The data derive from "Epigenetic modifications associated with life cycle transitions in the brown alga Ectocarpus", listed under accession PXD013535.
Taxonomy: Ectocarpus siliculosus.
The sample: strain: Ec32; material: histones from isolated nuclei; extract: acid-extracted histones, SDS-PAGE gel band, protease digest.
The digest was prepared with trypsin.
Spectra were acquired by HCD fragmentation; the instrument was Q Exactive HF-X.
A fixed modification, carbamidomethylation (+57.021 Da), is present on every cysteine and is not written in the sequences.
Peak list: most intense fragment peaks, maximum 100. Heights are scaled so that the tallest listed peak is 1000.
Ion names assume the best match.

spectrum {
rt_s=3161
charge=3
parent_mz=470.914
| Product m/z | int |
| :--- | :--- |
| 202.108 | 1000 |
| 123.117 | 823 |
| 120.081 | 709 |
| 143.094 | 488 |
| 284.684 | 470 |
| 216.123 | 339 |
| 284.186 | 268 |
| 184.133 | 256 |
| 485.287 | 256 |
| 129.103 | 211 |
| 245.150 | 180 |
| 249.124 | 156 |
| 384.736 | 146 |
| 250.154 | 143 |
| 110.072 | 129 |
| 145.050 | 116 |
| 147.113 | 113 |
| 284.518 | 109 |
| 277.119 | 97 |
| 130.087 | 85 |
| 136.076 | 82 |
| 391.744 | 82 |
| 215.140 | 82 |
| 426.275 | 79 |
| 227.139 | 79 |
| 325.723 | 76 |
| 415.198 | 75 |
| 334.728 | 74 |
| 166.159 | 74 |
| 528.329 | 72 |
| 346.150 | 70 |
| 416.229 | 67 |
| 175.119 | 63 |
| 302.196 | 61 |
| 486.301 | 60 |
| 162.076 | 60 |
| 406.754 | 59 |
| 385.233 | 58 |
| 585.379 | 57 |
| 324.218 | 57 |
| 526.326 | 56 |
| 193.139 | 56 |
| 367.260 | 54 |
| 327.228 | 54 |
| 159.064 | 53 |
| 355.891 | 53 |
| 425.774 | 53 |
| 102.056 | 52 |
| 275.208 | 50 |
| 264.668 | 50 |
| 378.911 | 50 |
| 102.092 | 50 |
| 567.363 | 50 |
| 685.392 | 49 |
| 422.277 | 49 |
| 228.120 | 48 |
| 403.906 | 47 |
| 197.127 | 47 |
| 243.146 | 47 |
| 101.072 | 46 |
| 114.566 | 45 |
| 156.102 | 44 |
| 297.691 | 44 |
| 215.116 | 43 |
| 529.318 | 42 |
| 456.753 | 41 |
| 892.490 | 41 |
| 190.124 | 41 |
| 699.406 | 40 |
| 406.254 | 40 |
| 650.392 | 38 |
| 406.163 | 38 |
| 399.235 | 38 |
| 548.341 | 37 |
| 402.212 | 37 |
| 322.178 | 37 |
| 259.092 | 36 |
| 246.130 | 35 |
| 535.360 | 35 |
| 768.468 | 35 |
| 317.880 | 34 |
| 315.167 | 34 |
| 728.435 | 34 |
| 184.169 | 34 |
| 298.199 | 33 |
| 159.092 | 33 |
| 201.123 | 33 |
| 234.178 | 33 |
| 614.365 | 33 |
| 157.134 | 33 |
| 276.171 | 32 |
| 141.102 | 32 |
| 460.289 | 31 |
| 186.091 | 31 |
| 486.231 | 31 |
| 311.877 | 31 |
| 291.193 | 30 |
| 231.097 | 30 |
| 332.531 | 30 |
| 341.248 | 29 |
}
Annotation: 147.113: y1 +K, 275.208: y2 +K, 422.277: y3 +F, 535.360: y4 +L, 650.392: y5 +D, 892.490: y7 +NQ, 277.119: b2 +FE, 406.163: b3 +E, 129.103: y1-H2O, 130.087: y1-NH3, 249.124: a2, 101.072: Q immonium, 102.056: E immonium, 120.081: F immonium
Candidate peptides:
  FEELNQDLFKK (confidence 90%)
Modifications: none
Elemental formula: C65H99N15O20
Calculated monoisotopic mass: 1409.7191 Da
Cleavages seen: 8 of 10
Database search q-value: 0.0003
From protein: Heat shock protein 70 (Hsp, D7G5X8)
Species: Ectocarpus siliculosus
Observed mass: 1409.720 Da